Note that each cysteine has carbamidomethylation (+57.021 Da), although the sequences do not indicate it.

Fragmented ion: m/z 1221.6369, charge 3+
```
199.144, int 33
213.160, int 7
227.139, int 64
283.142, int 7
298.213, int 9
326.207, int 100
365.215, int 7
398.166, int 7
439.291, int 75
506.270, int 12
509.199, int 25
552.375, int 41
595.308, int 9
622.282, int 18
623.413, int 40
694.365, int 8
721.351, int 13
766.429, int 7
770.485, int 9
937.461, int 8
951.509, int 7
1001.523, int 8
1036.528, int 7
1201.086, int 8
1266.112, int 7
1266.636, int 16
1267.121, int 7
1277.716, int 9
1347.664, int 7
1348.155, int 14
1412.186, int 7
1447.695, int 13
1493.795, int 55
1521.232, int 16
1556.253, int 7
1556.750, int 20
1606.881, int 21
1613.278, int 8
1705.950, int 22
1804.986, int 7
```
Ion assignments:
| m/z | ion |
|---|---|
| 365.215 | y3 +FAK |
| 595.308 | y5 +TE |
| 937.461 | y8 +NEV |
| 1036.528 | y9 +V |
| 1277.716 | y11 +KL |
| 1001.523 | y17++ |
| 1347.664 | y22++ |
| 1556.253 | y26++ |
| 227.139 | b2 +[+42.0106]-AL |
| 326.207 | b3 +V |
| 439.291 | b4 +L |
| 552.375 | b5 +I |
| 623.413 | b6 +A |
| 770.485 | b7 +F |
| 1201.086 | y20-NH3++ |
| 199.144 | a2 |
| 298.213 | a3 |
| 213.160 | LV internal |
| 1348.155 | y22++ M+1 |
| 1556.750 | y26++ M+1 |
Putative IDs:
* [+42.0106]-ALVLIAFAQYLQQCPFEDHVKLVNEVTEFAK, probability 90%
Modified residues: acetylation on the N-terminus | Formula: C170H260N40O48S | Monoisotopic mass: 3661.8854 Da | Precursor error: +0.9 ppm | Matched intensity: 63% | Cleavages seen: 13 of 30 | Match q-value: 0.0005 | Protein: Albumin (ALB, P02768) | Protein positions: 45-75 | Protein's organism: Homo sapiens | Residues whose order the peaks leave open: A1-L2, A8-Q9, Y10-C14, P15-V20, K21-L22, N24-V26, T27-E28, F29-K31

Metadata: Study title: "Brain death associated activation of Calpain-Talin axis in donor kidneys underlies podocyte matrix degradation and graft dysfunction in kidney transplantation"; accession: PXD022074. Sample source (organism): Homo sapiens. The sample: run type: fraction series; material: kidney cortex biopsy, pooled; fraction: gel slice 11. Protease: trypsin. The spectra were recorded on Q Exactive HF.